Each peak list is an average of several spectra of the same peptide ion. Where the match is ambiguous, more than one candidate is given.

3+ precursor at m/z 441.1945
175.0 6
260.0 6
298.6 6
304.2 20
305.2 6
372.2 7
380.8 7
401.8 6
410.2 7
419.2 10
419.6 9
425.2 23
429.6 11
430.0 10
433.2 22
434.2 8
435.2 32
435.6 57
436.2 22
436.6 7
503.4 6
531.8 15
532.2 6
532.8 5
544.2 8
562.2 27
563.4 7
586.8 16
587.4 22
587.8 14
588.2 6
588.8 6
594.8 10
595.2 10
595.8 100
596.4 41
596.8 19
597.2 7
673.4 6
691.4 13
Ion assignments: 175.0 y1; 304.2 y2; 433.2 y3; 562.2 y4; 691.4 y5; 410.2 y6++; 531.8 y8++; 595.8 y9++; 260.0 b2; 503.4 b4; 380.8 b6++; 544.2 y4-H2O; 586.8 y9-H2O++; 435.6 prec-H2O+++; 434.2 y3 M+1
Peptide: MKDQQEEEER
Match confidence: very high
Could also be: none close
Formula: C51H84N16O23S
Matched intensity: 51%
Cleavages seen: 8 of 9
Stretches of unproven order: D3-Q4

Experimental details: Species sampled: Danio rerio. Fragment ions were generated by CID. The fragment scans are low resolution (about ±0.5 m/z).